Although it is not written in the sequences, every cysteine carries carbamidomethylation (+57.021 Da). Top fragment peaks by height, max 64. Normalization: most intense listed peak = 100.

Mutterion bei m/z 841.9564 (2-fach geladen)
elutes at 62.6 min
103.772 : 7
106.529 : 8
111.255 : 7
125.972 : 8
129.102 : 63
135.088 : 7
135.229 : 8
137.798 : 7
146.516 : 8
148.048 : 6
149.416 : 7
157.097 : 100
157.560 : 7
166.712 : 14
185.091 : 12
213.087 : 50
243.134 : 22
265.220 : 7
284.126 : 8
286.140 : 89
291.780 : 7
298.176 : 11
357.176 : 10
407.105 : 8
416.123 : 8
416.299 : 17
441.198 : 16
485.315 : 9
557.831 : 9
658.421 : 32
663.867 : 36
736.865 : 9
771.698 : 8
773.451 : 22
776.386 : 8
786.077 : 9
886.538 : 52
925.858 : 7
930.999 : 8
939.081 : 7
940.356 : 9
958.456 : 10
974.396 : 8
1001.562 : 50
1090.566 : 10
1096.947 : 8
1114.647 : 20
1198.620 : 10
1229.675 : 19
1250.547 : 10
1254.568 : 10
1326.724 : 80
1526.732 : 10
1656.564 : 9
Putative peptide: [Carbamyl]-LEAPDIDLDLELRK (prob. 99%)
Modified residues: carbamylation on the N-terminus; Calculated monoisotopic mass: 1681.8887 Da; Bonds covered: 10 of 13; Protein match: Titin (TTN, Q8WZ42); Neutral mass: 1681.898 Da; Order taken from the database: L10-E11, L12-K14
Marked peaks: b1 at 157.097 | b2 at 286.140 | y11 at 1326.724 | a1 at 129.102 | y7 at 886.538 | int. PD at 213.087 | y8 at 1001.562 | y11^2 at 663.867 | y5 at 658.421 | int. LE at 243.134 | y6 at 773.451 | y9 at 1114.647 | y10 at 1229.675 | y3 at 416.299 | int. PDID at 441.198 | int. PD-CO at 185.091 | b3 at 357.176 | y9^2 at 557.831 | int. APD at 284.126

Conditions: Origin (species): Homo sapiens. Sample details: clinical group: histologically normal; time: adult; material: heart; extract: basic reversed-phase peptide fractionation; method: basic reversed-phase fractionation, LTQ Orbitrap Velos; fraction: 04. Digestion: trypsin. Which fragmentation method? HCD.